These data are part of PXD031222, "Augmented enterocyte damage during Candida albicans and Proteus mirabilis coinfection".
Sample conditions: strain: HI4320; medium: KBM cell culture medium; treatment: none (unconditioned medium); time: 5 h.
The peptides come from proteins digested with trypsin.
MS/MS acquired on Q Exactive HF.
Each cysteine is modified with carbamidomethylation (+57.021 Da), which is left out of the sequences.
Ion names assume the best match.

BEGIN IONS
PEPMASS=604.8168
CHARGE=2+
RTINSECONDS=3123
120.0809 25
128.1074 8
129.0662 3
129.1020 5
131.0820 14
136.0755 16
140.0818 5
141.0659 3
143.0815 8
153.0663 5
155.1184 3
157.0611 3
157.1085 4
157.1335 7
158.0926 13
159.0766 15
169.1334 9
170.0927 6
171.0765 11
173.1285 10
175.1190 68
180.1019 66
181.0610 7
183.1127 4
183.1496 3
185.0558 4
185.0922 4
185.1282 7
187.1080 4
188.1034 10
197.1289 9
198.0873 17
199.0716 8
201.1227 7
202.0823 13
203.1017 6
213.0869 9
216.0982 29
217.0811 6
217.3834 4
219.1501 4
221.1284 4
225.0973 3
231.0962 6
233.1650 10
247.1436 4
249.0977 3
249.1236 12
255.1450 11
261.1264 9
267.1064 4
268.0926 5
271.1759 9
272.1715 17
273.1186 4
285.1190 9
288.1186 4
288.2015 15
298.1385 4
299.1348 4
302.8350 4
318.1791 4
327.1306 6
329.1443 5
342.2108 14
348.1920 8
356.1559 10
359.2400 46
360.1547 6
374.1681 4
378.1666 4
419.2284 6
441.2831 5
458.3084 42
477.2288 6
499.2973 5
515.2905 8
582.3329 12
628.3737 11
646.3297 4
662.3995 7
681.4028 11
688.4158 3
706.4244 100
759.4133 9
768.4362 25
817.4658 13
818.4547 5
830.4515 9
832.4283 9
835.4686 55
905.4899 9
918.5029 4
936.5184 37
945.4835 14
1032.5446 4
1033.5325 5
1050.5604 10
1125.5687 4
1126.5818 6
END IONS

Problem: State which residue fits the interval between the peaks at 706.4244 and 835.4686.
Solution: A residue mass of 129.0426, that of glutamate (E), matches the observed gap of 129.0442.

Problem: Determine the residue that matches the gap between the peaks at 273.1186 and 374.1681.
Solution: They sit 101.0495 apart, and that matches threonine (T) (residue mass 101.0477).

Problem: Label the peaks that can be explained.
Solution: 175.12 -> y1+, 288.20 -> y2+, 359.24 -> y3+, 458.31 -> y4+, 706.42 -> y6+, 835.47 -> y7+, 936.52 -> y8+, 1050.56 -> y9+, 159.08 -> b2+, 273.12 -> b3+, 374.17 -> b4+, 157.11 -> y1-H2O+, 158.09 -> y1-NH3+, 271.18 -> y2-NH3+, 342.21 -> y3-NH3+, 441.28 -> y4-NH3+, 688.42 -> y6-H2O+, 817.47 -> y7-H2O+, 918.50 -> y8-H2O+, 1032.54 -> y9-H2O+, 1033.53 -> y9-NH3+, 141.07 -> b2-H2O+, 356.16 -> b4-H2O+, 131.08 -> a2+, 157.13 -> internal AI-CO, 185.13 -> internal AI, 188.10 -> internal NT-CO, 198.09 -> internal NT-H2O, 202.08 -> internal SN, 203.10 -> internal TE-CO, 213.09 -> internal TE-H2O, 216.10 -> internal NT, 219.15 -> internal FV-CO, 221.13 -> internal TF-CO, 231.10 -> internal TE, 247.14 -> internal FV, 249.12 -> internal TF, 318.18 -> internal FVA, 348.19 -> internal TFV, 360.15 -> internal ETF-H2O, 378.17 -> internal ETF, 419.23 -> internal TFVA, 120.08 -> Imm-F

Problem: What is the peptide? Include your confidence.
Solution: ASNTETFVAIR 99%